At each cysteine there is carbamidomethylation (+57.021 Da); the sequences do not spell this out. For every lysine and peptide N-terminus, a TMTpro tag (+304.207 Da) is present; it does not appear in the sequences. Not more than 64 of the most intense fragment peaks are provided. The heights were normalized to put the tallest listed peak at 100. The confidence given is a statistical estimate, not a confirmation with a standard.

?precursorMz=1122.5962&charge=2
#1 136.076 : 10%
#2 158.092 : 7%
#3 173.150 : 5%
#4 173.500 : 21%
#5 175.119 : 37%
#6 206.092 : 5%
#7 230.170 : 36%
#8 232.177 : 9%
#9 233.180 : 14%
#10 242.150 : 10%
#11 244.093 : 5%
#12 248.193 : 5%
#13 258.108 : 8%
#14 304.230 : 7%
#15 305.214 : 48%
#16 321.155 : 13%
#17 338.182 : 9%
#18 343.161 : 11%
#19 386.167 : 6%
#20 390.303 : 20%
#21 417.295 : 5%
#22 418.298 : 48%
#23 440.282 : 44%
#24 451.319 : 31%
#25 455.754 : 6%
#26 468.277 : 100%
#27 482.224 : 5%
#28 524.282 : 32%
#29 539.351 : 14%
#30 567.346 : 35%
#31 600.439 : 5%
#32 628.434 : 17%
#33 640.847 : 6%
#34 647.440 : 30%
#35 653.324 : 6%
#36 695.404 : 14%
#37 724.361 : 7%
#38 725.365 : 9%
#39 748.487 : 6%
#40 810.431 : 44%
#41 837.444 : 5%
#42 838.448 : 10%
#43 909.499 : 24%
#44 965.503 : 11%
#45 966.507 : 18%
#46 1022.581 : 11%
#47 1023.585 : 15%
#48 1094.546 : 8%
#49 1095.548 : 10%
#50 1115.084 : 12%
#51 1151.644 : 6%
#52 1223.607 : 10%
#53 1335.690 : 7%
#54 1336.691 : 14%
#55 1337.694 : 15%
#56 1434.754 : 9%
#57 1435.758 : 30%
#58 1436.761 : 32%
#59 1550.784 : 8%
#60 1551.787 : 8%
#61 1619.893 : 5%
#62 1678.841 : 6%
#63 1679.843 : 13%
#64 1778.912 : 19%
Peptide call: YVQDVLQEQLAESVYR
Assignment confidence: 0.99
Error: +0.9 ppm
Backbone bonds with an ion: 14 of 15
Observed mass: 2243.178 Da
Order taken from the database: S13-V14
Interpreted peaks: y1 (175.119) | y2 (338.182) | y4 (524.282) | y5 (653.324) | y6 (724.361) | y7 (837.444) | y8 (965.503) | y9 (1094.546) | y11 (1335.690) | y12 (1434.754) | b1 (468.277) | b2 (567.346) | b3 (695.404) | b4 (810.431) | b5 (909.499) | b6 (1022.581) | y1-NH3 (158.092) | y2-NH3 (321.155) | a1 (440.282) | a2 (539.351) | LQ internal (242.150) | QD internal (244.093) | QE internal (258.108) | VQD internal (343.161) | QEQ internal (386.167) | immonium Y (136.076) | cleaved tag (305.214) | y9 isotope (1095.548)

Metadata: The material is from Rattus norvegicus. Sample details: material: whole brain. The protease here was trypsin. Spectra were recorded on Orbitrap Fusion using HCD fragmentation.